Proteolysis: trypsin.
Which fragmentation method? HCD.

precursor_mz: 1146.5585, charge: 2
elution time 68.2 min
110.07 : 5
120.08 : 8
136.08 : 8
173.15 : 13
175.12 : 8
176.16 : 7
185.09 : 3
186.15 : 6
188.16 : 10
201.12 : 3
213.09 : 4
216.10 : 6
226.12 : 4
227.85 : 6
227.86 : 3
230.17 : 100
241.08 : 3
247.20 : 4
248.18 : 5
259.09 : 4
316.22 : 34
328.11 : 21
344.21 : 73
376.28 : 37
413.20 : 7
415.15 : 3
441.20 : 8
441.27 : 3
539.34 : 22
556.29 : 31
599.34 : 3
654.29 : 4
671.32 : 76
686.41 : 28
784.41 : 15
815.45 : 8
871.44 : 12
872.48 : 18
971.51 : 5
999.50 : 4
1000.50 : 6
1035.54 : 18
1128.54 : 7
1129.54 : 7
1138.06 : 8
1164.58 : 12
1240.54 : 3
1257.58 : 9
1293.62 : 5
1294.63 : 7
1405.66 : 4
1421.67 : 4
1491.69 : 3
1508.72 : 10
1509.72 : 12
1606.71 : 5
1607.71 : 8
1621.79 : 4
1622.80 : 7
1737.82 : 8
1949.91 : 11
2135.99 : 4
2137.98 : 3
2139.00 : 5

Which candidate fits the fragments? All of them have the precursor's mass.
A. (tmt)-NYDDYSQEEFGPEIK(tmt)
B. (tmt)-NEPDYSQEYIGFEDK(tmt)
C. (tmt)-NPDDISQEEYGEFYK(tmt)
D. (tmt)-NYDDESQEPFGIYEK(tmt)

Pick C, (tmt)-NPDDISQEEYGEFYK(tmt). Counting the matched b and y ions gives 2 for A, 2 for B, 21 for C and 2 for D.

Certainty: firm
Assignments: 376.28 [y1], 539.34 [y2], 686.41 [y3], 815.45 [y4], 872.48 [y5], 1035.54 [y6], 1164.58 [y7], 1293.62 [y8], 1421.67 [y9], 1508.72 [y10], 1621.79 [y11], 344.21 [b1], 441.27 [b2], 556.29 [b3], 671.32 [b4], 784.41 [b5], 871.44 [b6], 999.50 [b7], 1128.54 [b8], 1257.58 [b9], 1606.71 [b12], 1491.69 [y10-NH3], 654.29 [b4-NH3], 316.22 [a1], 971.51 [a7], 1138.06 [prec-NH3 2+], 185.09 [int(PD-CO)], 201.12 [int(IS)], 213.09 [int(PD)], 216.10 [int(SQ)], 241.08 [int(EE-H2O)], 259.09 [int(EE)], 328.11 [int(PDD)], 441.20 [int(PDDI)], 120.08 [F immonium], 136.08 [Y immonium], 230.17 [whole tag], 1129.54 [b8 iso1], 1294.63 [y8 iso1], 1509.72 [y10 iso1], 1607.71 [b12 iso1], 1622.80 [y11 iso1]